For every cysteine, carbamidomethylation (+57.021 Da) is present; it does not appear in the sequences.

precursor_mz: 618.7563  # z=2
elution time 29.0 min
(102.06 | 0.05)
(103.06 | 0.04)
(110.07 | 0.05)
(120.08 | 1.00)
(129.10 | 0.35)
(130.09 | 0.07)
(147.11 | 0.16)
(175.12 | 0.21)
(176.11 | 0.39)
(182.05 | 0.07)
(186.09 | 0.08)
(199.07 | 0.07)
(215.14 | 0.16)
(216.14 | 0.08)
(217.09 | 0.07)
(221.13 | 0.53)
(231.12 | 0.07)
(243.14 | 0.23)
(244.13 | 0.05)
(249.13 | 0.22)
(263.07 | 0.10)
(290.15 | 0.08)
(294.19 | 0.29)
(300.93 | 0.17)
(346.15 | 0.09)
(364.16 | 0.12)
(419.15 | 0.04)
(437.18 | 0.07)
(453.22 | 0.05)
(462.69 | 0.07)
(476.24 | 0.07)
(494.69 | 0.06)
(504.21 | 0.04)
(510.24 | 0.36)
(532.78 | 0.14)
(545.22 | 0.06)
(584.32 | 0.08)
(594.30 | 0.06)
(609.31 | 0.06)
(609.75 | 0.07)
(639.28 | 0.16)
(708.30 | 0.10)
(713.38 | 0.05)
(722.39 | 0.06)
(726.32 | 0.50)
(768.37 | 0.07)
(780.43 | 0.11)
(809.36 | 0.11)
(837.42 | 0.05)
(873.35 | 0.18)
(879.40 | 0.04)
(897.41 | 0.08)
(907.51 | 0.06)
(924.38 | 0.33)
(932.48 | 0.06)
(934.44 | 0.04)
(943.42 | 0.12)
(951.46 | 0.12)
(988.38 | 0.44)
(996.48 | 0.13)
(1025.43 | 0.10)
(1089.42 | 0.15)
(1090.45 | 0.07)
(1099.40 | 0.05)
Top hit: FTDM[+15.9949]SEGYDR, firm, 99%
Modified residues: oxidation on M4 | Calculated mass: 1235.4765 Da | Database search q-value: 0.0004 | Residues whose order the peaks leave open: none
Fragment matches: 120.08 is Imm-F | 221.13 is a2 | 726.32 is y6 | 988.38 is y8 | 510.24 is y4 | 924.38 is y8-CH4SO | 249.13 is b2 | 175.12 is y1 | 873.35 is y7 | 639.28 is y5 | 1089.42 is y9 | 708.30 is y6-H2O | 1025.43 is y9-CH4SO | 263.07 is internal-DM[+15.9949] | 346.15 is b3-H2O | 290.15 is y2 | 231.12 is b2-H2O | 199.07 is internal-TD-H2O | 437.18 is y7^2 | 462.69 is y8-CH4SO^2 | 217.09 is internal-TD | 609.75 is precursor-H2O^2 | 494.69 is y8^2 | 545.22 is y9^2 | 102.06 is Imm-E | 453.22 is y3
Probable second peptide in the scan: GDINDKANDFK (2+, m/z 618.81): 147.11 is y1 | 294.19 is y2 | 594.30 is y5 | 722.39 is y6 | 837.42 is y7 | 943.42 is b9 | 951.46 is y8

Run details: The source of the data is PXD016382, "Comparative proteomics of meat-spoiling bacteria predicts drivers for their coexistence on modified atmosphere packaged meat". Proteins were proteolysed with trypsin. Precursors were fragmented using HCD; instrument: Q Exactive HF-X.